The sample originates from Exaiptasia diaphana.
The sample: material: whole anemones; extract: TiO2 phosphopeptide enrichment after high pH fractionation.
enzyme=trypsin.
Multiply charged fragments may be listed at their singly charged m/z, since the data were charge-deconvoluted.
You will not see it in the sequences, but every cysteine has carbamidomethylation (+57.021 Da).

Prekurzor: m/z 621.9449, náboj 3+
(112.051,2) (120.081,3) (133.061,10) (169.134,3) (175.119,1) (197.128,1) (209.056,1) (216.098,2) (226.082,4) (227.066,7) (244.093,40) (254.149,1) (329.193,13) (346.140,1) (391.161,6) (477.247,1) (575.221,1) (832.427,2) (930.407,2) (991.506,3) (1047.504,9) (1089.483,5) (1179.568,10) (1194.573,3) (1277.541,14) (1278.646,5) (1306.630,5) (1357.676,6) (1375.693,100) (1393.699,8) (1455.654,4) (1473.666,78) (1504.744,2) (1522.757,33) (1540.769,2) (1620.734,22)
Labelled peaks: {"imm(F)": 120.08, "internal PV-CO": 169.13, "y1": 175.12, "internal PV": 197.13, "a2": 216.10, "b2-H2O": 226.08, "b2-NH3": 227.07, "b2": 244.09, "internal PVG": 254.15, "y3": 329.19, "b3": 391.16, "y10-H3PO4": 991.51, "y10": 1089.48, "y12-H3PO4": 1179.57, "y12": 1277.54, "y13-H3PO4": 1278.65, "y14-H3PO4": 1375.69, "y14-H2O": 1455.65, "y14": 1473.67, "y15-H3PO4": 1522.76, "y15": 1620.73}
Putative IDs:
  DQFPVGMPRPGGES(+79.97)PGR: 0.90
Mods: phosphorylation on S14 | Molecular formula: C76H119N24O27PS | Monoisotopic mass: 1862.8135 Da | Explained intensity: 87% | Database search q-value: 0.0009 | Protein match: Pre-mRNA polyadenylation factor Fip1 domain-containing protein (A0A913XJD3) | Residues: 468-484